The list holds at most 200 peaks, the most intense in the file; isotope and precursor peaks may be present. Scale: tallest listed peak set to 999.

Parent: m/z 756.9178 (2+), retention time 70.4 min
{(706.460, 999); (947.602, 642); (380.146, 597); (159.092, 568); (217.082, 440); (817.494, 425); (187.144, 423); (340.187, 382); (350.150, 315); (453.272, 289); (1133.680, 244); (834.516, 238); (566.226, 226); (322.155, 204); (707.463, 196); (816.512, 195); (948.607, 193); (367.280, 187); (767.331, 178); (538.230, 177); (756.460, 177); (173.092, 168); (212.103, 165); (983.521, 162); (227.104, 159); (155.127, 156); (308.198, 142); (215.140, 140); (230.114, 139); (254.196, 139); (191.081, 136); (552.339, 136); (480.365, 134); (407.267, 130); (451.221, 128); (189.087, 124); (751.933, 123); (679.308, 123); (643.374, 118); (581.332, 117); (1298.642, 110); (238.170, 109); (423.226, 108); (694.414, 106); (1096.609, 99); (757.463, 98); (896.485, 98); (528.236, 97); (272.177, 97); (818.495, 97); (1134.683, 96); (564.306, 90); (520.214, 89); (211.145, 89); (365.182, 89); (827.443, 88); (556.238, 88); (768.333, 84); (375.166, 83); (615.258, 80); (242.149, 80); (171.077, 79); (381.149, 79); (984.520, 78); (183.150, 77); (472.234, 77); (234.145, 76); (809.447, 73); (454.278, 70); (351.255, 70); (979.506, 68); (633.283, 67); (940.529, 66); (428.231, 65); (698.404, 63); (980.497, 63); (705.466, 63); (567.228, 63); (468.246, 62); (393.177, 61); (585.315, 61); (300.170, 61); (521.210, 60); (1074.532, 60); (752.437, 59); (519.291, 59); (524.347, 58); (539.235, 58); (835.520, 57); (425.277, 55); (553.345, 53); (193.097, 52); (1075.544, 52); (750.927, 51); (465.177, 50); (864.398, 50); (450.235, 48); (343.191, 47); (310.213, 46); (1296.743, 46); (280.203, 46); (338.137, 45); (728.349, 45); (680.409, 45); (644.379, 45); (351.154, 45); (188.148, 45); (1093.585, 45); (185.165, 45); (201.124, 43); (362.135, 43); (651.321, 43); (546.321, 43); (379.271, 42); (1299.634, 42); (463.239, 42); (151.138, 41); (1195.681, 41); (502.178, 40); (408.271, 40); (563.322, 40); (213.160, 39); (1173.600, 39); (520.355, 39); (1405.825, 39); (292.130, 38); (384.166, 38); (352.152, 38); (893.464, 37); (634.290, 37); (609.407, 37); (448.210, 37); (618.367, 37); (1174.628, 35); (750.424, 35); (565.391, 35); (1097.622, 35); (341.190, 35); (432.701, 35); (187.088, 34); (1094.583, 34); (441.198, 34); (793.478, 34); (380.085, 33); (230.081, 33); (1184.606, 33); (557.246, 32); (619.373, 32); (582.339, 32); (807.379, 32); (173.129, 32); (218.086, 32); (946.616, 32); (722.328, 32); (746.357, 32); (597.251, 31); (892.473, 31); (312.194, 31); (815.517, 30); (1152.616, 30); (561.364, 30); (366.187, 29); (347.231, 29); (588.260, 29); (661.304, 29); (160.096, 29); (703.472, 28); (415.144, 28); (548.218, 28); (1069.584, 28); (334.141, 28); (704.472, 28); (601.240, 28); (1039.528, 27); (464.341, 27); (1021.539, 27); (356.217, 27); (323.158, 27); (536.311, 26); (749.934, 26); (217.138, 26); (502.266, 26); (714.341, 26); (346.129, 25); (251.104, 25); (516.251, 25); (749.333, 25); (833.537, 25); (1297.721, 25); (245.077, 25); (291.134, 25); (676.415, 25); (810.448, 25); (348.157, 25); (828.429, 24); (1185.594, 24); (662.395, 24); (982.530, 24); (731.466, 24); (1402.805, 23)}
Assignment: TDYWLQPEIIVK(+8.01) (secure)
Elemental formula: C66[13C]6H109N13[15N]2O20 | Theoretical neutral mass: 1511.8115 Da | Precursor mass error: +6.3 ppm | Share of listed intensity explained: 51% | Protein: DNA/RNA-binding protein KIN17 (KIN, O60870) | Location: 277-288 | Organism: Homo sapiens | Residues whose order the peaks leave open: T1-D2
Annotated peaks:
y1	155.13
y2	254.20
y3	367.28
y4	480.37
y5	609.41
y6	706.46
y7	834.52
y8	947.60
y9	1133.68
y10	1296.74
b2	217.08
b3	380.15
b4	566.23
b5	679.31
y7-18	816.51
y7-17	817.49
b3-18	362.14
b4-18	548.22
b5-18	661.30
a2	189.09
a3	352.15
a4	538.23
internal IV-28	185.17
internal IV	213.16
internal PE	227.10
internal LQ	242.15
internal WL-28	272.18
internal WL	300.17
internal YW-28	322.16
internal PEI	340.19
internal YW	350.15
internal EII	356.22
internal WLQ	428.23
internal PEII	453.27
internal DYW	465.18
internal LQPE	468.25
internal PEIIV	552.34
imm(W)	159.09
imm(W) isotope	160.10
b2 isotope	218.09
internal YW-28 isotope	323.16
internal PEI isotope	341.19
internal YW isotope	351.15
b3 isotope	381.15
internal PEII isotope	454.28
a4 isotope	539.24
internal PEIIV isotope	553.35
b4 isotope	567.23
y6 isotope	707.46
y7-17 isotope	818.50
y7 isotope	835.52
y8 isotope	948.61
y9 isotope	1134.68

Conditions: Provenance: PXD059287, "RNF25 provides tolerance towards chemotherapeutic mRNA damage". Organism of origin: Homo sapiens. The sample: strain: HAP1; material: cells; dose: 5 µM; time: 4 hours; extract: diGly (ubiquitin remnant) peptide enrichment. The enzyme used for digestion was trypsin. MS/MS on Q Exactive Plus, fragmentation by HCD.